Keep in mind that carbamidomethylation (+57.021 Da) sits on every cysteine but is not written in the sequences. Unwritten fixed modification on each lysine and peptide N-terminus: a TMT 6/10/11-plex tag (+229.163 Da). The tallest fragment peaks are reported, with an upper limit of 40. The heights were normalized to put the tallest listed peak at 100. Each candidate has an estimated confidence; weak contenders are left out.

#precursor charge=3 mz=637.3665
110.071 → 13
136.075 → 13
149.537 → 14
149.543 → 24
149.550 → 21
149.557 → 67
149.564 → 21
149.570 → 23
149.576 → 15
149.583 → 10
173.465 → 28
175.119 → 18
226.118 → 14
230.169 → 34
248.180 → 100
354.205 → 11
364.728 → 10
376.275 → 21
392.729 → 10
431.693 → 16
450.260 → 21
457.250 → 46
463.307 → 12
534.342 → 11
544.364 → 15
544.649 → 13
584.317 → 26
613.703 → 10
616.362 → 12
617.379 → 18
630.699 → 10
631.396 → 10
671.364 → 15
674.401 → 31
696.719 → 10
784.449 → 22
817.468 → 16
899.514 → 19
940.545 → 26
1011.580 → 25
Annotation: 376.275 y1 +K, 617.379 y4 +PSG, 674.401 y5 +G, 899.514 y7 +PQ, 450.260 y7^2, 671.364 b4, 784.449 b5 +L, 940.545 b7 +VG, 1011.580 b8 +A, 392.729 y6-18^2, 226.118 internal GAP, 230.169 cleaved tag
Putative peptide: QQANLVGAPQGPSGK (confidence 0.98)
PTMs: only the fixed ones | Molecular formula: C77[13C]8H142N22[15N]2O25 | Mass error: -0.5 ppm | Intensity explained: 30% | Cleavages seen: 7 of 14 | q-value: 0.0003 | Species: Chaetomium thermophilum | Measured neutral mass: 1909.078 Da

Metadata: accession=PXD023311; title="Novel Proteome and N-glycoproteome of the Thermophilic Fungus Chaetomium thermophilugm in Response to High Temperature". Origin (species): Thermochaetoides thermophila. Sample details: strain: CGMCC 3.17990; material: mycelium; medium: CCM medium; time: 3 days growth; temperature: 30, 50 and 55 °C mixed in one TMT set; fraction: 13. Digest: trypsin. These are HCD spectra acquired on Q Exactive Plus.